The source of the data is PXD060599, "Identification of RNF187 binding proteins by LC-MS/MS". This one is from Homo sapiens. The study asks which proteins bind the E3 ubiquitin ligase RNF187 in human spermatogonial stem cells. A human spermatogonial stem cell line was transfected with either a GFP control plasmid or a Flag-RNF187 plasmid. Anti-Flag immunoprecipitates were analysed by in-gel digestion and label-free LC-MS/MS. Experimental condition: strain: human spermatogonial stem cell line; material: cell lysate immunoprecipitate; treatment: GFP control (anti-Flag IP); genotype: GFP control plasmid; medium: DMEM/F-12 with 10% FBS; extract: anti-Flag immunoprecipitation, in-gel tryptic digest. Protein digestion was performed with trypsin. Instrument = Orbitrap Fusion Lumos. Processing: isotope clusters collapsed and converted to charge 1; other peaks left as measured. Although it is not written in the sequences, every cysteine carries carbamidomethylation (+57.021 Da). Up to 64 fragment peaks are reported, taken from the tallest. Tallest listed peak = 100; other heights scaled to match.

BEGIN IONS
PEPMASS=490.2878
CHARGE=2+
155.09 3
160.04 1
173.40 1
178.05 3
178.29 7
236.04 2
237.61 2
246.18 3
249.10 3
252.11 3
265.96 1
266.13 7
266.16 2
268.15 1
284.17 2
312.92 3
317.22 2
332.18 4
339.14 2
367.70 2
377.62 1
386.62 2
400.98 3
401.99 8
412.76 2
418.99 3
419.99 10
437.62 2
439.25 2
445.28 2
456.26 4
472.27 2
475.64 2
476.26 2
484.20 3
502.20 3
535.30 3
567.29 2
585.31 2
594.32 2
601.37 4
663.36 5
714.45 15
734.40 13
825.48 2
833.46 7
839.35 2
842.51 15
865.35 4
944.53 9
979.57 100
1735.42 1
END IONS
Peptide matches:
* HQIK[Formyl]QAVK | fairly confident, 90%
Modified residues: formylation on K4
Calculated mass: 978.5611 Da
Matched intensity: 65%
Bond coverage: 7 of 7
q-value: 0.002
From protein: Large ribosomal subunit protein uL23 (RPL23A, P62750)
Species: Homo sapiens
Annotation: 246.18 -> y2 | 317.22 -> y3 | 445.28 -> y4 | 601.37 -> y5 | 714.45 -> y6 | 842.51 -> y7 | 266.13 -> b2 | 535.30 -> b4 | 268.15 -> b4 2+ | 663.36 -> b5 | 332.18 -> b5 2+ | 734.40 -> b6 | 367.70 -> b6 2+ | 833.46 -> b7 | 825.48 -> y7-NH3 | 249.10 -> b2-NH3 | 979.57 -> prec